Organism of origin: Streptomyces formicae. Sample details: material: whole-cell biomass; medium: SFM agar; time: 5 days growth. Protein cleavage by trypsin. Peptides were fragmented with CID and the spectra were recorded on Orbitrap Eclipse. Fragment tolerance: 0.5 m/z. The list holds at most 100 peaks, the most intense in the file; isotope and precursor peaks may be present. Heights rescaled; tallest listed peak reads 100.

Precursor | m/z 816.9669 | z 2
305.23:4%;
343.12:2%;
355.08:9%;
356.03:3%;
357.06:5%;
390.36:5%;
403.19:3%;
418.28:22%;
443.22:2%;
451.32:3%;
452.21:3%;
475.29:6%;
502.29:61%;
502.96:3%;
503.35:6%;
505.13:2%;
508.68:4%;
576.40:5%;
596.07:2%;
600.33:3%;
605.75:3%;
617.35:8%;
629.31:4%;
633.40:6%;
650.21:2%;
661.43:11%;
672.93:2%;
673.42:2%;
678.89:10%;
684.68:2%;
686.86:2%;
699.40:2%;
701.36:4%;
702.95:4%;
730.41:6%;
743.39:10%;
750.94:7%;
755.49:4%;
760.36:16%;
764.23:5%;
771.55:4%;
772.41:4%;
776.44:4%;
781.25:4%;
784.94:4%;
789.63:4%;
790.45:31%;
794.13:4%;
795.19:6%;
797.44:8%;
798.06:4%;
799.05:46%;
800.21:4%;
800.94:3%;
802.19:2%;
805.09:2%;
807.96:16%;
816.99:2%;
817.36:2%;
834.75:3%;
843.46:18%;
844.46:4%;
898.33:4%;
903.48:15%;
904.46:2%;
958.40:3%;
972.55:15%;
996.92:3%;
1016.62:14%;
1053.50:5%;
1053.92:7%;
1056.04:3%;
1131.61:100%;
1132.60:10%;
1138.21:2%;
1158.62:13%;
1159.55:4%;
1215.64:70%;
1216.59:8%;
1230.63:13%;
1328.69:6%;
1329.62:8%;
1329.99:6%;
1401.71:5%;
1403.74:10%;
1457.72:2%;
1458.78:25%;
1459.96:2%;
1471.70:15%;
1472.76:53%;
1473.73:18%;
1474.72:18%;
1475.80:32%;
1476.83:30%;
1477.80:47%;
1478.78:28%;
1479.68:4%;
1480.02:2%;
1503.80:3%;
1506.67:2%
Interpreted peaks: [(1131.61, "b7"), (1215.64, "y10"), (502.29, "y4"), (790.45, "b4"), (1458.78, "b10"), (418.28, "b1"), (843.46, "y7"), (807.96, "precursor-H2O++"), (972.55, "y8"), (903.48, "b5"), (1016.62, "b6"), (1158.62, "y9"), (1230.63, "b8"), (661.43, "b3"), (1132.60, "b7 isotope"), (617.35, "y5"), (1216.59, "y10 isotope"), (475.29, "b2"), (633.40, "a3"), (730.41, "y6"), (390.36, "a1"), (844.46, "y7 isotope"), (772.41, "b4-H2O"), (1159.55, "y9 isotope"), (403.19, "y3"), (600.33, "y5-NH3"), (904.46, "b5 isotope"), (1459.96, "b10 isotope")]
Candidate: [TMTpro]-LGWELLDVVER, 0.99
Modified residues: a TMTpro tag on the N-terminus
Molecular formula: C69[13C]7H122N16[15N]2O21
Theoretical neutral mass: 1631.9207 Da
Precursor error: -0.9 ppm
Backbone bonds with an ion: 9 of 10
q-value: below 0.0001
Protein: N-acetyltransferase domain-containing protein (KY5_3912c, A0A291QAV0)
Species: Streptomyces formicae
Measured neutral mass: 1631.919 Da
Stretches of unproven order: V9-E10